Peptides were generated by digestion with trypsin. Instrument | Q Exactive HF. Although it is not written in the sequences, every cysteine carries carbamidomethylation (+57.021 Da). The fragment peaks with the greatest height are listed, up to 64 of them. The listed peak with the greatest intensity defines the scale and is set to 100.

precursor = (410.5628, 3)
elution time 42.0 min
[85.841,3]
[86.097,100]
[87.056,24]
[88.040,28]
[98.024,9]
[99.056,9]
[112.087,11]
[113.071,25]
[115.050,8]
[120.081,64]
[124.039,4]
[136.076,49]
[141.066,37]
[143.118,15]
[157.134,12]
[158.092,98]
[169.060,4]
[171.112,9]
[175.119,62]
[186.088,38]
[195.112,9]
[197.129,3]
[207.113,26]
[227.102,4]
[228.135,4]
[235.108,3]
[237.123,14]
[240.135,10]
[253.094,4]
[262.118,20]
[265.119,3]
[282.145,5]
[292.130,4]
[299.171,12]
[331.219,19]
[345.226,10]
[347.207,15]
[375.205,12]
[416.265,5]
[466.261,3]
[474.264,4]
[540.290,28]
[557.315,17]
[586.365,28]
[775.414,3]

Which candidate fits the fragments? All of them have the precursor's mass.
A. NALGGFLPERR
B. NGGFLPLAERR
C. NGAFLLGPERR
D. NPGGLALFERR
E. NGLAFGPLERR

A, that is, NALGGFLPERR. Series b and y, matched ions: 6 for A, 2 for B, 3 for C, 2 for D and 2 for E.

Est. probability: 99%
Peak annotations: 86.097 (imm(L/I)), 87.056 (a1), 112.087 (imm(R-NH3)), 115.050 (int GG), 120.081 (imm(F)), 143.118 (int LG-CO), 158.092 (a2), 169.060 (b2-NH3), 171.112 (int LG), 175.119 (y1), 186.088 (b2), 227.102 (int PE), 228.135 (int LGG), 262.118 (int GGF), 282.145 (b3-NH3), 299.171 (b3), 331.219 (y2), 375.205 (int LGGF), 466.261 (y8 2+), 540.290 (y4-NH3), 557.315 (y4)
Probable second peptide in the scan: AYGLAGLR (2+), giving 235.108 (b2), 292.130 (b3), 345.226 (y3), 416.265 (y4), 586.365 (y6)